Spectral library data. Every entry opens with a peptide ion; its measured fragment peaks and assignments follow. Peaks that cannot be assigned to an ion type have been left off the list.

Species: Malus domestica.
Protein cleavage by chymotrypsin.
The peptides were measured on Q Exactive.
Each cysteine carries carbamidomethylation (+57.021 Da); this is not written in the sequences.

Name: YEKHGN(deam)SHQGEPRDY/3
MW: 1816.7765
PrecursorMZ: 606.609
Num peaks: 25
136.08 30 Imm-Y
195.09 6 HG internal
225.10 6 SH internal
265.12 23 a2
293.12 9 b2
310.12 9 HGN(deam) internal
533.24 7 y4-NH3
540.26 12 b4-H2O
550.27 78 y4
679.32 5 y5
730.32 10 b6
736.33 78 y6
846.38 12 y7-H2O
847.37 13 y7-NH3
864.39 54 y7
954.42 28 b8
1001.45 19 y8
1082.48 12 b9
1088.49 36 y9
1260.54 50 y11
1379.58 18 y12-H2O
1397.60 100 y12
1525.70 43 y13
1636.72 20 b14
1817.81 58 precursor
Est. probability: 95%

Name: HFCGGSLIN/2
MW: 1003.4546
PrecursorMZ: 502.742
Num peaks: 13
86.10 100 Imm-L/I
87.06 9 Imm-N
110.07 13 Imm-H
120.08 8 Imm-F
133.06 59 y1
246.15 7 y2
285.14 11 b2
628.24 15 b6-H2O
646.25 21 b6
731.34 13 a7
741.32 17 b7-H2O
759.33 29 b7
872.41 7 b8
Est. probability: 99%

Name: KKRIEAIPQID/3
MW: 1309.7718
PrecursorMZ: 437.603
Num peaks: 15
84.05 7 Imm-E-H2O
84.08 8 Imm-K-NH3
86.10 100 Imm-L/I
88.04 3 Imm-D
129.10 12 b2++
134.05 7 y1
198.13 2 PQ-CO internal
226.12 10 PQ internal
247.13 2 y2
257.20 2 b2
839.55 27 b7
908.61 5 a8
936.61 12 b8
1036.67 5 a9
1064.67 12 b9
Est. probability: 99%